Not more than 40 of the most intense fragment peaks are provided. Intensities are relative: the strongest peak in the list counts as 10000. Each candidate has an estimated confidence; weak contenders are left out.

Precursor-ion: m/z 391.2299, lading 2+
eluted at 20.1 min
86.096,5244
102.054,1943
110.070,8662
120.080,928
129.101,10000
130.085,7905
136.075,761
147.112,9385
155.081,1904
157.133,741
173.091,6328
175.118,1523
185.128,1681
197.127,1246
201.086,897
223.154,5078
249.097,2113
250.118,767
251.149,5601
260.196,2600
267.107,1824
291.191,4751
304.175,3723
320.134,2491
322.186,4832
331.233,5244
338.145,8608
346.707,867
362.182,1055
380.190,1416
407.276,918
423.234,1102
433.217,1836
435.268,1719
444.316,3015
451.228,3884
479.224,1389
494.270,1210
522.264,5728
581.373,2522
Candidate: AEHIAIK (near certain, 99%)
Elemental formula: C35H60N10O10; Theoretical neutral mass: 780.4494 Da; Matched intensity: 90%; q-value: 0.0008; Protein's organism: Flavobacterium johnsoniae
Assigned peaks: imm. L/I (86.10) | imm. E (102.05) | imm. H (110.07) | y1-H2O (129.10) | y1-NH3 (130.09) | y1 (147.11) | internal IA-CO (157.13) | a2 (173.09) | internal IA (185.13) | b2 (201.09) | internal HI-CO (223.15) | internal EH-H2O (249.10) | internal HI (251.15) | y2 (260.20) | internal EH (267.11) | y5^2 (291.19) | b3-H2O (320.13) | internal HIA (322.19) | y3 (331.23) | b3 (338.15) | y6-H2O^2 (346.71) | internal EHI-H2O (362.18) | internal EHI (380.19) | a4 (423.23) | b4-H2O (433.22) | internal HIAI (435.27) | y4 (444.32) | b4 (451.23) | a5 (494.27) | b5 (522.26) | y5 (581.37)

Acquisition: Sampled organism(s): Flavobacterium johnsoniae UW101. The sample: strain: UW101; material: soluble fraction; extract: SDS-PAGE gel bands, trypsin digest. Proteolysis was carried out with trypsin. Measured on Orbitrap Fusion Lumos.